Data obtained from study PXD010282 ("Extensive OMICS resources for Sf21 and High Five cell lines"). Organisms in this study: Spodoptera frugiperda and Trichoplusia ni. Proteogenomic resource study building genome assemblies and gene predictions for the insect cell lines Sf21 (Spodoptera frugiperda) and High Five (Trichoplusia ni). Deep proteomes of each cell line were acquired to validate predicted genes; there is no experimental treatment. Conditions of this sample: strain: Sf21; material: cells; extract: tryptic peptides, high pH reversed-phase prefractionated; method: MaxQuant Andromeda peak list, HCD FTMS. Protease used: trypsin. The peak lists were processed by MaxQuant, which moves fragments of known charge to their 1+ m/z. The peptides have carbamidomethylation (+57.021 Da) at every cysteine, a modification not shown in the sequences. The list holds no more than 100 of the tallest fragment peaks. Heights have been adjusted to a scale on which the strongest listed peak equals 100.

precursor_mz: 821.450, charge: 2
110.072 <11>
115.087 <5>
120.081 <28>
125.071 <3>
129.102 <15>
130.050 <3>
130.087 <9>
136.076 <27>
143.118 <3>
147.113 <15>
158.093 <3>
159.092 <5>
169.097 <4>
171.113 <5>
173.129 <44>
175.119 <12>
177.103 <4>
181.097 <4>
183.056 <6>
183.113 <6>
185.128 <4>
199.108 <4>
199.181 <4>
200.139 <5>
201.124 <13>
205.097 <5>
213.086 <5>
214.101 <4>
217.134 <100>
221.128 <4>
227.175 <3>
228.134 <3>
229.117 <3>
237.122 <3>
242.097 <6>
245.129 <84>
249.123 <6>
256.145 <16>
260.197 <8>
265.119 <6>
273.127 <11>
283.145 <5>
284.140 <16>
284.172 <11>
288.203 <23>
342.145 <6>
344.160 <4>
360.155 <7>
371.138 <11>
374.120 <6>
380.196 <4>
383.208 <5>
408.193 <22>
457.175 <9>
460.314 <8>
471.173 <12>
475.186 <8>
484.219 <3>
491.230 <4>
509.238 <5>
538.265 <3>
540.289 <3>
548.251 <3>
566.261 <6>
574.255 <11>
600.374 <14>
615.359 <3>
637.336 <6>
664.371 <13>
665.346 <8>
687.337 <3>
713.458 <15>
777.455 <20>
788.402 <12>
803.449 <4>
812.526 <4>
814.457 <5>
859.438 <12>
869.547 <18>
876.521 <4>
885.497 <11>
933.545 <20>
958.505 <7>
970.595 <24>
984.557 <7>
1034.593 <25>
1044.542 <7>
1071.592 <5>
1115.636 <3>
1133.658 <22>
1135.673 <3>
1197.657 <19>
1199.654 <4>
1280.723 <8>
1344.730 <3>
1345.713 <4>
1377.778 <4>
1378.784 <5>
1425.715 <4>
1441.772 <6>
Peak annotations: 173.129 (a2), 120.081 (immonium F), 136.076 (immonium Y), 1034.593 (y10), 970.595 (y10-CH4SO), 408.193 (PFY internal), 1133.658 (y11-CH4SO), 933.545 (y9), 777.455 (y7), 1197.657 (y11), 869.547 (y9-CH4SO), 147.113 (y1), 713.458 (y7-CH4SO), 129.102 (y1-H2O), 600.374 (y6-CH4SO), 664.371 (y6), 201.124 (b2), 130.087 (y1-NH3), 460.314 (y4), 260.197 (y2), 1280.723 (y12-CH4SO), 566.261 (PFYTG internal), 1441.772 (y13), 183.113 (b2-H2O), 1378.784 (y13-CH4SO isotope), 509.238 (PFYT internal), 876.521 (y8), 1377.778 (y13-CH4SO), 812.526 (y8-CH4SO), 1344.730 (y12)
Proposed sequence: SIPFYTGVLGM[+15.9949]SLLK
Estimated confidence: secure
Modifications: oxidation on M11 | Formula: C77H124N16O21S | Calculated mass: 1640.8848 Da | Matched intensity: 42% | Bonds covered: 11 of 14 | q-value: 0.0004 | Precursor neutral mass: 1640.885 Da